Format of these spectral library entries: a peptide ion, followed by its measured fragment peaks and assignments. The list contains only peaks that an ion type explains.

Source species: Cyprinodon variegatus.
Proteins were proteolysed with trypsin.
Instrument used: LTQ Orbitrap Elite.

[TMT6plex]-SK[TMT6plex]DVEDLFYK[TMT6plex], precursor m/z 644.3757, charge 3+
120.081 7 imm F
136.076 7 imm Y
230.170 38 intact tag
376.276 17 y1
539.339 17 y2
686.407 10 y3
789.484 48 b3
799.494 10 y4
914.518 4 y5
989.603 7 a5
1017.597 11 b5
1132.626 100 b6
1217.710 4 a7
1245.701 17 b7
1392.771 8 b8
Estimated confidence: 99%

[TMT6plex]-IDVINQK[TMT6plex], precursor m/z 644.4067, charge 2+
230.170 100 intact tag
315.259 17 a1
343.254 14 b1
376.276 21 y1
458.281 64 b2
504.334 11 y2
529.355 8 a3
557.350 25 b3
618.377 22 y3
670.435 15 b4
731.461 12 y4
784.478 11 b5
830.531 9 y5
912.530 4 b6
945.552 10 y6
1287.806 41 p
Estimated confidence: 99%